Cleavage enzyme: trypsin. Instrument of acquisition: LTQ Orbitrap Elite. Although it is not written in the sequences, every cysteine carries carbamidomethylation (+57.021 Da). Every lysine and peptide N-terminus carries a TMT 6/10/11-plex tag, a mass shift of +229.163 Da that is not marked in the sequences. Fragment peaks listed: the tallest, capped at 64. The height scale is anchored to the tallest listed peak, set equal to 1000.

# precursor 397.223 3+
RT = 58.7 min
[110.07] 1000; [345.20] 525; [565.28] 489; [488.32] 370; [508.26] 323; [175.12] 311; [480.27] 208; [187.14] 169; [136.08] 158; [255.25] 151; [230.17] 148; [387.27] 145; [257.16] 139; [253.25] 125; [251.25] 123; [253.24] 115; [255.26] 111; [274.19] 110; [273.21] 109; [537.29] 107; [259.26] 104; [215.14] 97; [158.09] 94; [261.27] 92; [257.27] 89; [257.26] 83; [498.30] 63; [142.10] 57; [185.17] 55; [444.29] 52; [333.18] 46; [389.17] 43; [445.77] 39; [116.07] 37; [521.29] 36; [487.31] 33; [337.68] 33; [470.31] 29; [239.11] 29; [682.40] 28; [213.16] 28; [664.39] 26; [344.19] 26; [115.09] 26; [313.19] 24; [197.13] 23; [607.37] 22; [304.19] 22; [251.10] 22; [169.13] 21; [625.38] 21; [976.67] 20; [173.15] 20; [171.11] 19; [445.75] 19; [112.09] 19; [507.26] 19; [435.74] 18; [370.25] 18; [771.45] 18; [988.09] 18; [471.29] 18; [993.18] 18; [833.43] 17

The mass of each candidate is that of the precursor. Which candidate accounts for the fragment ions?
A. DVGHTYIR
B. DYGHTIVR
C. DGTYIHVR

(B)
Number of matched b and y ions: 2 for A, 10 for B and 4 for C.

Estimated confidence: 99%
Labelled peaks: 110.07 H immonium | 345.20 b1 | 565.28 b3 | 488.32 y4 | 508.26 b2 | 175.12 y1 | 480.27 a2 | 187.14 TI-CO internal | 136.08 Y immonium | 230.17 intact tag | 387.27 y3 | 257.16 y2-NH3 | 274.19 y2 | 537.29 a3 | 215.14 TI internal | 158.09 y1-NH3 | 185.17 IV-CO internal | 470.31 y4-H2O | 239.11 HT internal | 682.40 y6 | 213.16 IV internal | 664.39 y6-H2O | 313.19 y5(2+) | 197.13 TI-H2O internal | 607.37 y5-H2O | 304.19 y5-H2O(2+) | 625.38 y5 | 112.09 R-NH3 immonium | 370.25 y3-NH3 | 471.29 y4-NH3